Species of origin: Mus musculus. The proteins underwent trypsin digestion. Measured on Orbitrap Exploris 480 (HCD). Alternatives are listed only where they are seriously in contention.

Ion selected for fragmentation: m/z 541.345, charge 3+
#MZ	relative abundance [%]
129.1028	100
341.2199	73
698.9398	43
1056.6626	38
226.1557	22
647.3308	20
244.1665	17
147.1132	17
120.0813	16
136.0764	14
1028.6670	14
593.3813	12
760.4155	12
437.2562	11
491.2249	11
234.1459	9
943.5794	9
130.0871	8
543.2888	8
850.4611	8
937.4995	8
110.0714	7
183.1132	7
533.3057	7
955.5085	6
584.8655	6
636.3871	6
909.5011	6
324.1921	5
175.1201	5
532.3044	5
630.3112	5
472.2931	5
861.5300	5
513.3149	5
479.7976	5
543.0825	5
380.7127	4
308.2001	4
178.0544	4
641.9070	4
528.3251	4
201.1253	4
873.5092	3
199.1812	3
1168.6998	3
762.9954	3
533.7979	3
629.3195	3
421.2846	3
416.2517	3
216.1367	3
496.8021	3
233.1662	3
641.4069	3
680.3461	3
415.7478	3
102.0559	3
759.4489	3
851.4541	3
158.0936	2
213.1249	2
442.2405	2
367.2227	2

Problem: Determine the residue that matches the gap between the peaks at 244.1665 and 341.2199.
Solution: Between the peaks lies a gap of 97.0534, matching proline (P), for which the residue mass is 97.0528.

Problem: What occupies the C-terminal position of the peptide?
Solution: K, that is, lysine.

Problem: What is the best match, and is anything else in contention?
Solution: PKPSRPVVPPLIPPK, probability 0.99

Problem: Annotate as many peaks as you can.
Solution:
* 129.1028 = y1-H2O
* 130.0871 = y1-NH3
* 147.1132 = y1
* 226.1557 = b2
* 244.1665 = y2
* 308.2001 = int. PPL
* 324.1921 = y3-NH3
* 341.2199 = y3
* 421.2846 = int. PPLI
* 479.7976 = b9^2
* 528.3251 = b10^2
* 584.8655 = b11^2
* 636.3871 = int. PSRPVV
* 641.4069 = b12^2
* 641.9070 = b12^2 iso1
* 698.9398 = y13^2
* 762.9954 = y14^2
* 861.5300 = b8